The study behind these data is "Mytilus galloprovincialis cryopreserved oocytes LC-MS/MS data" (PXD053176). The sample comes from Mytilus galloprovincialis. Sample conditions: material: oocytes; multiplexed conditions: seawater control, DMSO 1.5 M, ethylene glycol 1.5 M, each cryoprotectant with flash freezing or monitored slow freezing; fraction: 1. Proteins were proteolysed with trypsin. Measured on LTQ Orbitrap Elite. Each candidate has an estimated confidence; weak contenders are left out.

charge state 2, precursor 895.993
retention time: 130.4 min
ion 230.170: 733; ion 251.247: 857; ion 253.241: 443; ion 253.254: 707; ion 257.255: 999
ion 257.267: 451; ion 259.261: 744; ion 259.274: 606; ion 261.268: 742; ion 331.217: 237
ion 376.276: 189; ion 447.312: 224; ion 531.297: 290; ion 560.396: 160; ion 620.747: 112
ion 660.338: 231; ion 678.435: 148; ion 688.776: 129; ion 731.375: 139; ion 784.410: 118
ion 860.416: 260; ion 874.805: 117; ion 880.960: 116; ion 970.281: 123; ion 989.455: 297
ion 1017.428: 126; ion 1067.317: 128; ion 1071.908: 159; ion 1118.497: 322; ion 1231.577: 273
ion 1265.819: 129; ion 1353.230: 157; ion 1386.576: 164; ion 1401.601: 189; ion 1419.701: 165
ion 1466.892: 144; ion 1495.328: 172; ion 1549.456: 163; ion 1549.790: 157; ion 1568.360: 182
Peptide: (tmt)-TAEEAEEELLAK(tmt) - 99%
Elemental formula: C72[13C]8H133N15[15N]2O28 | Calculated monoisotopic mass: 1789.9715 Da | Share of listed intensity explained: 28% | Backbone bonds with an ion: 10 of 11 | Protein: Cilia- and flagella-associated protein 36 (MGAL_10B016340, A0A8B6C0Q6) | Residues: 147-158 | Protein's organism: Mytilus galloprovincialis | Neutral mass: 1789.971 Da
Annotated peaks: 376.276 [y1+], 447.312 [y2+], 560.396 [y3+], 331.217 [b1+], 531.297 [b3+], 660.338 [b4+], 731.375 [b5+], 860.416 [b6+], 989.455 [b7+], 1118.497 [b8+], 1231.577 [b9+], 230.170 [tag ion]